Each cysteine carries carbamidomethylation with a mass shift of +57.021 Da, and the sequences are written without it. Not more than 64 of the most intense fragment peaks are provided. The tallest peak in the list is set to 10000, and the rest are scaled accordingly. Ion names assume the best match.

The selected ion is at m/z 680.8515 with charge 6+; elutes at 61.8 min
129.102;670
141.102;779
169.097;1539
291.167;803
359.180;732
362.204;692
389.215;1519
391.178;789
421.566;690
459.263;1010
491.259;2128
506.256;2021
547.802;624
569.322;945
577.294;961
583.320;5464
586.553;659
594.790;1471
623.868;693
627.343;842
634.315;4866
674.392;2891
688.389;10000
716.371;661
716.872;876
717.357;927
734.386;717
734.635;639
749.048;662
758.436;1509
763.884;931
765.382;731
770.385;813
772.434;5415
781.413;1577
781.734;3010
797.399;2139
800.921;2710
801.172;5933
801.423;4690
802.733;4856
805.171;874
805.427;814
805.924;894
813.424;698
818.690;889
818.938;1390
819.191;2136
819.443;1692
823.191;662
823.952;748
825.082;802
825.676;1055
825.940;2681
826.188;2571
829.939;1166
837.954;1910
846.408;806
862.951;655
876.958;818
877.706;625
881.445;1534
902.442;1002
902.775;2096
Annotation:
129.102,y1-18
141.102,AP-28 internal
169.097,AP internal
291.167,y3
359.180,y9-64^2
362.204,y4
389.215,b10^3
391.178,y9^2
421.566,b11^3
459.263,b12^3
491.259,b8^2
506.256,y6
547.802,b9^2
577.294,y7
583.320,b10^2
634.315,y8
688.389,b12^2
717.357,y9-64
770.385,y23^3
772.434,b14^2
802.733,y24^3
837.954,b15^2
846.408,y25^3
902.442,y27^3
902.775,y27^3 iso1
Peptide call: EHRAPRPHLAPLPAMPPPPERRQDDAPLGVM[Oxidation]GAGSAGSK
Estimated confidence: 85%
Precursor error: -1.0 ppm | Backbone bonds with an ion: 14 of 38 | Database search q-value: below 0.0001 | Protein match: Ataxin-2-like protein (LOC113495904, A0A7E5VQT9) | Residues: 313-351 | Taxon: Trichoplusia ni | Neutral mass: 4079.065 Da | Order not shown by the fragments: E1-H8, P13-A14, P17-V30, G34-S35, G37-K39

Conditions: Species sampled: Trichoplusia ni. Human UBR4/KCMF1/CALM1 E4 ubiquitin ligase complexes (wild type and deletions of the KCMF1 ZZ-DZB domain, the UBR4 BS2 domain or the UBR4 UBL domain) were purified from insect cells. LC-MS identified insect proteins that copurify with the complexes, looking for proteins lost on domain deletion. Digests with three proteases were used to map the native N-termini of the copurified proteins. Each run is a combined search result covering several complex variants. Recorded for this sample: strain: High Five cells; material: purified recombinant human UBR4/KCMF1/CALM1 complex with copurified insect proteins; extract: HisTrap affinity and size-exclusion purification. The digestion used trypsin. Instrument and fragmentation method: Orbitrap Exploris 480, HCD.